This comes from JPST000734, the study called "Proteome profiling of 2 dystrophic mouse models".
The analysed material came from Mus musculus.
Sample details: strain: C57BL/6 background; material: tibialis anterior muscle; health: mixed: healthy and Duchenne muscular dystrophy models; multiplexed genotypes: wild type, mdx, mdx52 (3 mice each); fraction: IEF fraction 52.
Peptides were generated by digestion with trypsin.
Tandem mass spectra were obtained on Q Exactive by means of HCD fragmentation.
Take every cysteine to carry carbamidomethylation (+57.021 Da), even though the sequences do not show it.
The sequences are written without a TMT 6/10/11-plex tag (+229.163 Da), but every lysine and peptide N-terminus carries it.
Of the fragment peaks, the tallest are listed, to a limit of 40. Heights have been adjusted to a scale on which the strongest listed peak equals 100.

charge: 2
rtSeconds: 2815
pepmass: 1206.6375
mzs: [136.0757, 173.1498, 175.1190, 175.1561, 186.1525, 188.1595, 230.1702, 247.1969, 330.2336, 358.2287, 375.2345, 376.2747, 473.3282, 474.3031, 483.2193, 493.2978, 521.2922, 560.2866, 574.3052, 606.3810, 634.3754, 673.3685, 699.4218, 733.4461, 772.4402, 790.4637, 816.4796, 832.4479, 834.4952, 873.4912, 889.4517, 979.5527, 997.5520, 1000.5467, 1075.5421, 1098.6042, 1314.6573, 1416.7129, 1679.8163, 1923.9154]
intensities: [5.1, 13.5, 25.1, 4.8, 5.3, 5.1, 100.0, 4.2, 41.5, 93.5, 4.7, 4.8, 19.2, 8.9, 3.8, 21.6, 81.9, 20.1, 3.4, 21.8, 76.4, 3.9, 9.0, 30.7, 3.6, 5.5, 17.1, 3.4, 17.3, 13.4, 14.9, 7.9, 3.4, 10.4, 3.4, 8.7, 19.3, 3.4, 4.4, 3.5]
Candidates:
- QYLVTYTPAAGGETQEVTVR, very high
Monoisotopic mass: 2411.2535 Da | Intensity explained: 80% | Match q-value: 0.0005
Matched peaks: 136.0757: immonium Y | 175.1190: y1 | 230.1702: intact tag | 330.2336: a1 | 358.2287: b1 | 375.2345: y3 | 474.3031: y4 | 483.2193: internal-PAAGGE | 493.2978: a2 | 521.2922: b2 | 606.3810: a3 | 634.3754: b3 | 733.4461: b4 | 816.4796: b5-H2O | 832.4479: y7 | 834.4952: b5 | 979.5527: b6-H2O | 997.5520: b6 | 1075.5421: y10 | 1098.6042: b7 | 1314.6573: y13 | 1679.8163: y16
Another precursor seems to contribute: AGSDLVLDAAVGGKPEPK [z=2] - 376.2747: y1 | 473.3282: y2 | 560.2866: b4 | 673.3685: b5 | 699.4218: y4 | 772.4402: b6 | 1000.5467: b8